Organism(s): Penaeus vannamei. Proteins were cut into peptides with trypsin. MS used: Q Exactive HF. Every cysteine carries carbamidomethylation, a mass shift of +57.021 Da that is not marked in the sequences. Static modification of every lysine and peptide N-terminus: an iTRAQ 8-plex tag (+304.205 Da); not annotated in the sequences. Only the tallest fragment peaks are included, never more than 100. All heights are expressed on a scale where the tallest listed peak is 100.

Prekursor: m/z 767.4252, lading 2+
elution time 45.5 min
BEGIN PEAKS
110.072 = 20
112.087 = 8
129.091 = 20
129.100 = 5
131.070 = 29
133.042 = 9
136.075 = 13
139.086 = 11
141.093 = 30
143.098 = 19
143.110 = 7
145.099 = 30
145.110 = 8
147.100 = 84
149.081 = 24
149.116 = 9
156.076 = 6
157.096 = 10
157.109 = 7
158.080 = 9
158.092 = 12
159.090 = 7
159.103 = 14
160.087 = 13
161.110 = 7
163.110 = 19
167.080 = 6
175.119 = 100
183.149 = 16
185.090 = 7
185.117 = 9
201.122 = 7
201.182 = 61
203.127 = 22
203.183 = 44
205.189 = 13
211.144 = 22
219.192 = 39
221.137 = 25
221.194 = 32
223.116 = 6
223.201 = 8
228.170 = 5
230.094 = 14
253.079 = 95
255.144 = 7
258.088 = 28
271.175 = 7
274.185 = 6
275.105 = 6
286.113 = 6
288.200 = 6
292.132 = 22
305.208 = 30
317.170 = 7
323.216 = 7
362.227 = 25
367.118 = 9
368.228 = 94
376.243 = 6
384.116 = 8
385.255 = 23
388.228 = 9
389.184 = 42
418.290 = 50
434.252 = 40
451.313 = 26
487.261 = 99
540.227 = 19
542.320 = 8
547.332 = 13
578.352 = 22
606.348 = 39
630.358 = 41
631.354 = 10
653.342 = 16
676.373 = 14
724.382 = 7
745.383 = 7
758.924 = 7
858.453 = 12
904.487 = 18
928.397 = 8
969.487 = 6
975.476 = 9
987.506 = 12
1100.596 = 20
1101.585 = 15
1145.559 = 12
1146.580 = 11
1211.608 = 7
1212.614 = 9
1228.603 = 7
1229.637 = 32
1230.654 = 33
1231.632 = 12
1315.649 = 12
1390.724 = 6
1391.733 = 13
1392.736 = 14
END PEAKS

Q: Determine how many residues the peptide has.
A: 10 residues long.

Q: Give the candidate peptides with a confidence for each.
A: {"ELELDLENVR": 0.99}

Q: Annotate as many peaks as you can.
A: 175.119 (y1); 274.185 (y2); 388.228 (y3); 630.358 (y5); 745.383 (y6); 858.453 (y7); 987.506 (y8); 1100.596 (y9); 434.252 (b1); 547.332 (b2); 676.373 (b3); 904.487 (b5); 157.109 (y1-H2O); 158.092 (y1-NH3); 969.487 (y8-H2O); 758.924 (precursor-NH3++); 112.087 (immonium R-NH3); 305.208 (cleaved tag)

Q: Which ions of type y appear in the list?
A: y1, y2, y3, y5, y6, y7, y8 and y9.

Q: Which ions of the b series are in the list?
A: b1, b2, b3 and b5.